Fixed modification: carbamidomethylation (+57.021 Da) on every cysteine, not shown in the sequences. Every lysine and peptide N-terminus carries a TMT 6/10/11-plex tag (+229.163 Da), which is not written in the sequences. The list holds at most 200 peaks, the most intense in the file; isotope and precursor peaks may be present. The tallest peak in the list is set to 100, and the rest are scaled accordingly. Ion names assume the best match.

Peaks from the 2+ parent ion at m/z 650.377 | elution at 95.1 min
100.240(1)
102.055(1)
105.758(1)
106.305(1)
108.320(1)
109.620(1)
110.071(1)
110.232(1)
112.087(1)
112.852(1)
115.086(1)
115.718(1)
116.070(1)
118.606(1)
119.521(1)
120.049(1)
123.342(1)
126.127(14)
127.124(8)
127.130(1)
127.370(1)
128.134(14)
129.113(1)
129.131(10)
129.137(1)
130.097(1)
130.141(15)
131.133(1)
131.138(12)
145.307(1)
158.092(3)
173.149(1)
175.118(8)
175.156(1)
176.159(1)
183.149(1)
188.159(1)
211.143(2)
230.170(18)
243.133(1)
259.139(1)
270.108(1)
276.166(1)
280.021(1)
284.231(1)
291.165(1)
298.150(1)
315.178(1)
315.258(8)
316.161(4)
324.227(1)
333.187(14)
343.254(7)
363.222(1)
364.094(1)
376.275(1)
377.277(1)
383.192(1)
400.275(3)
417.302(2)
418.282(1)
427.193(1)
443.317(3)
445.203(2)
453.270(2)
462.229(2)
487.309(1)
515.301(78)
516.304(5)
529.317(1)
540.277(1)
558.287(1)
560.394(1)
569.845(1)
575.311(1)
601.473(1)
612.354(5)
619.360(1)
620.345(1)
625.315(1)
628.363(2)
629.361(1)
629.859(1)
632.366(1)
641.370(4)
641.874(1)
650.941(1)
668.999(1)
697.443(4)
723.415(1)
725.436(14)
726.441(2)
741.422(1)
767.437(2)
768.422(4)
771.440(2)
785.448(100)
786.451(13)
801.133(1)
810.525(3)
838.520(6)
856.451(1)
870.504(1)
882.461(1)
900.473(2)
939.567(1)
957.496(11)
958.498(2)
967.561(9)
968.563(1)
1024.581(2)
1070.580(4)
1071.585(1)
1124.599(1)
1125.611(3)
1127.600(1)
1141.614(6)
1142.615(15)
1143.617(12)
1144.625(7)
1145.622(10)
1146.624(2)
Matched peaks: [(175.118, "y1"), (276.166, "y2"), (333.187, "y3"), (462.229, "y4"), (575.311, "y5"), (785.448, "y7"), (900.473, "y8"), (957.496, "y9"), (343.254, "b1"), (400.275, "b2"), (515.301, "b3"), (612.354, "b4"), (725.436, "b5"), (838.520, "b6"), (967.561, "b7"), (1024.581, "b8"), (158.092, "y1-NH3"), (259.139, "y2-NH3"), (315.178, "y3-H2O"), (316.161, "y3-NH3"), (445.203, "y4-NH3"), (558.287, "y5-NH3"), (767.437, "y7-H2O"), (768.422, "y7-NH3"), (882.461, "y8-H2O"), (315.258, "a1"), (487.309, "a3"), (697.443, "a5"), (810.525, "a6"), (939.567, "a7"), (641.370, "prec-H2O(2+)"), (183.149, "PL-CO internal"), (211.143, "PL internal"), (243.133, "LE internal"), (270.108, "GDP internal"), (324.227, "PLL internal"), (383.192, "GDPL internal"), (453.270, "PLLE internal"), (102.055, "immonium E"), (112.087, "immonium R-NH3"), (129.113, "immonium R"), (230.170, "intact tag"), (126.127, "reporter"), (127.124, "reporter"), (127.130, "reporter"), (128.134, "reporter"), (129.131, "reporter"), (129.137, "reporter"), (130.141, "reporter"), (131.133, "reporter"), (131.138, "reporter"), (516.304, "b3 M+1"), (641.874, "prec-H2O(2+) M+1"), (726.441, "b5 M+1"), (786.451, "y7 M+1"), (958.498, "y9 M+1"), (968.563, "b7 M+1")]
Possible identities: {"IGDPLLEGTR": "secure"}
PTMs: only the fixed ones; Monoisotopic mass: 1298.7397 Da; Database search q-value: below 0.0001; Taxon: Felis catus; Observed mass: 1298.739 Da; Residues the ladder does not order: none

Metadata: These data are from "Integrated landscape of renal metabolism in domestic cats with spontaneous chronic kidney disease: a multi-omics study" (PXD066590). The material is from Felis catus. Sample details: material: kidney cortex. Enzymatic digestion was performed using trypsin. These spectra were measured on Orbitrap Fusion Lumos.